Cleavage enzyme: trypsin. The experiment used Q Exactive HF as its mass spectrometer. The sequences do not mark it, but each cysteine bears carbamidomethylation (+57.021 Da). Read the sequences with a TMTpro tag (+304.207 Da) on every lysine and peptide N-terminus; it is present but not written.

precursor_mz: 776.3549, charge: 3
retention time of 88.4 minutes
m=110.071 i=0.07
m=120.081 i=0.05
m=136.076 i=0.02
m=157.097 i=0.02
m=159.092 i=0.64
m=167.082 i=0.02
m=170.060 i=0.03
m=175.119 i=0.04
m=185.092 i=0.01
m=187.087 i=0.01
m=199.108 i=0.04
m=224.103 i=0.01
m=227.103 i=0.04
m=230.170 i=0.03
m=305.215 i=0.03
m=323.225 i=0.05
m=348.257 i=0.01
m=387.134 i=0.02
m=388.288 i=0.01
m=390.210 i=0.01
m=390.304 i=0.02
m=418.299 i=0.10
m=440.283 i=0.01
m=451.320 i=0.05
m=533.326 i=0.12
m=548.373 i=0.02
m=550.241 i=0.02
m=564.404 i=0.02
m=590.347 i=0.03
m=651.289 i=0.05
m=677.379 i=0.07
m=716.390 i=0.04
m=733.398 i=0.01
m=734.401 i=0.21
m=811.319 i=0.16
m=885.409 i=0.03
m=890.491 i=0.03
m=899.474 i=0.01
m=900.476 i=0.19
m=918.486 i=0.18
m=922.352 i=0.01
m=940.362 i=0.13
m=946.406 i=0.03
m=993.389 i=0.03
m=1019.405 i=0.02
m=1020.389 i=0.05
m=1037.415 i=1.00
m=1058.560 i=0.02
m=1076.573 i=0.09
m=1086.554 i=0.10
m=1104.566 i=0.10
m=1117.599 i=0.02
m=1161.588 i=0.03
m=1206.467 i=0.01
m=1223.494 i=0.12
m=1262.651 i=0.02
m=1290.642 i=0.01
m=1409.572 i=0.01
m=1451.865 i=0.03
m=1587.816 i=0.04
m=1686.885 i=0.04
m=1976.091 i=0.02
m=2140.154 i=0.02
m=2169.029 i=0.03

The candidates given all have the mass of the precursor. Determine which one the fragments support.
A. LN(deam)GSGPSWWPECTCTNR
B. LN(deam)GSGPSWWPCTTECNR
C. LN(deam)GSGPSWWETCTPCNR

A = LN(deam)GSGPSWWPECTCTNR. Number of matched b and y ions: 17 for A, 13 for B and 12 for C.

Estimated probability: 99%
Interpreted peaks: 1037.415 is y8 | 159.092 is imm. W | 734.401 is b5 | 900.476 is b7-H2O | 918.486 is b7 | 811.319 is y6 | 940.362 is y7 | 1223.494 is y9 | 533.326 is b2 | 1104.566 is b8 | 1086.554 is b8-H2O | 418.299 is b1 | 1076.573 is a8 | 677.379 is b4 | 651.289 is y5 | 1020.389 is y8-NH3 | 175.119 is y1 | 716.390 is b5-H2O | 199.108 is PE-CO internal | 227.103 is PE internal | 590.347 is b3 | 890.491 is a7 | 305.215 is tag ion | 550.241 is y4 | 1019.405 is y8-H2O | 1262.651 is a9 | 390.304 is a1 | 387.134 is PEC internal | 167.082 is PS-H2O internal | 157.097 is PS-CO internal | 390.210 is y3 | 1290.642 is b9 | 1409.572 is y10 | 922.352 is y7-H2O | 185.092 is PS internal | 1206.467 is y9-NH3